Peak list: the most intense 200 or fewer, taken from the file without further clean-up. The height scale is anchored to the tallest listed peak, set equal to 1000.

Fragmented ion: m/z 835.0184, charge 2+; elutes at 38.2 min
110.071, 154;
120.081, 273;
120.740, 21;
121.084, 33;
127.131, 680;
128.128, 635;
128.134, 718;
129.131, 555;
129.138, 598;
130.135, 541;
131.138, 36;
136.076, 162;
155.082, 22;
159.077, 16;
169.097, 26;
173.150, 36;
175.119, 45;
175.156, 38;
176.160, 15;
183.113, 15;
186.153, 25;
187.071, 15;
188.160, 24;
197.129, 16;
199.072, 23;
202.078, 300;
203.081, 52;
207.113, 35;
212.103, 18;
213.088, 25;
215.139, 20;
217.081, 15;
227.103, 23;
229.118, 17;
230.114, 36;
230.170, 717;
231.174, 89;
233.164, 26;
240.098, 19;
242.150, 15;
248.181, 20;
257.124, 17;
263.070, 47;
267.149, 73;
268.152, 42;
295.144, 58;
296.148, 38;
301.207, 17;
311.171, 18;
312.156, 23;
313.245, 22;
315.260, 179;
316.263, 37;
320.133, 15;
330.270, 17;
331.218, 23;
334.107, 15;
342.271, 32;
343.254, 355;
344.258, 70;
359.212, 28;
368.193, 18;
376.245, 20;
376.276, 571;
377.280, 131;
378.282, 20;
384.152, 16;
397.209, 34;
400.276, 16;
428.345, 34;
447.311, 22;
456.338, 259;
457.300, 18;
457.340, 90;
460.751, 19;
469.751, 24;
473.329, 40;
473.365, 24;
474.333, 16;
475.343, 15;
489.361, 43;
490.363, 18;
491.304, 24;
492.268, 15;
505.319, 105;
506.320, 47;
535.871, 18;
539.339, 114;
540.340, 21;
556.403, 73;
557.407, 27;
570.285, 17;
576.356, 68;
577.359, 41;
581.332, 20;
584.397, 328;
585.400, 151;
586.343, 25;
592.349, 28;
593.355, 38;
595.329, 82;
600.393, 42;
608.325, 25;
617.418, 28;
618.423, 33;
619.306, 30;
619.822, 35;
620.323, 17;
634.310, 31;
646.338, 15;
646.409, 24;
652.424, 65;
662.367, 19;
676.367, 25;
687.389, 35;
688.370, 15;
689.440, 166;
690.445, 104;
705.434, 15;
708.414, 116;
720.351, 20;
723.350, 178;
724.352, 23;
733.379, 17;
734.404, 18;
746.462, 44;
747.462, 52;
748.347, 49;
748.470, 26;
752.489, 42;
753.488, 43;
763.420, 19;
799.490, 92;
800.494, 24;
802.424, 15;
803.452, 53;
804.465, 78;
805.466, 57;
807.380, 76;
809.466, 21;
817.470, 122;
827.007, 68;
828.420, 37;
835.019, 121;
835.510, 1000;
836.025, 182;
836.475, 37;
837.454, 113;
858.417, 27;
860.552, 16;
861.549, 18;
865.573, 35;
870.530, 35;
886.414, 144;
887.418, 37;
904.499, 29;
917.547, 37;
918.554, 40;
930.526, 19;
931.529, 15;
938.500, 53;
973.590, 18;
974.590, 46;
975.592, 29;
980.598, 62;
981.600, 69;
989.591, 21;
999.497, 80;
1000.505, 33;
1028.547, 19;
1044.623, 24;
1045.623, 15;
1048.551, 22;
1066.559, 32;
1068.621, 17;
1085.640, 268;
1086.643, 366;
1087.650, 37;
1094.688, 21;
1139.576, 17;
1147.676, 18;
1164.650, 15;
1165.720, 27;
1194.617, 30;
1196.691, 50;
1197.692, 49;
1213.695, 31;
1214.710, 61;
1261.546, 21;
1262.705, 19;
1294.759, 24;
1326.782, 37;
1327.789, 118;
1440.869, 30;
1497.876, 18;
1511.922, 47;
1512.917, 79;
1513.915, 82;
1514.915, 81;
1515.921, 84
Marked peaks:
376.276 → y(1)
505.319 → y(2)
576.356 → y(3)
689.440 → y(4)
804.465 → y(5)
917.547 → y(6)
1085.640 → y(8)
1213.695 → y(9)
1326.782 → y(10)
343.254 → b(1)
456.338 → b(2)
584.397 → b(3)
752.489 → b(5)
865.573 → b(6)
980.598 → b(7)
1068.621 → y(8)-NH3
315.260 → a(1)
428.345 → a(2)
556.403 → a(3)
835.019 → parent++
397.209 → int. PAID
581.332 → int. PAIDLA
230.170 → cleaved tag
127.131 → tag reporter
128.128 → tag reporter
128.134 → tag reporter
129.131 → tag reporter
129.138 → tag reporter
130.135 → tag reporter
131.138 → tag reporter
231.174 → cleaved tag iso1
316.263 → a(1) iso1
344.258 → b(1) iso1
377.280 → y(1) iso1
378.282 → y(1) iso2
457.340 → b(2) iso1
506.320 → y(2) iso1
557.407 → a(3) iso1
577.359 → y(3) iso1
585.400 → b(3) iso1
690.445 → y(4) iso1
805.466 → y(5) iso1
918.554 → y(6) iso1
981.600 → b(7) iso1
Likeliest peptide: [TMT6plex]-IIQPAIDLAEK[TMT6plex]
Probability: 50%
Close rivals: [TMT6plex]-LIQPAIDLAEK[TMT6plex], 50%
Precursor neutral mass: 1668.022 Da

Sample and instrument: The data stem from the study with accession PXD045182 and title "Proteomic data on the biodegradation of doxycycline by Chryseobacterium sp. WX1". The sample originates from Chryseobacterium sp. P567. Proteolysis was carried out with trypsin. Mass spectrometer: Orbitrap Exploris 480. Fragmentation method: HCD.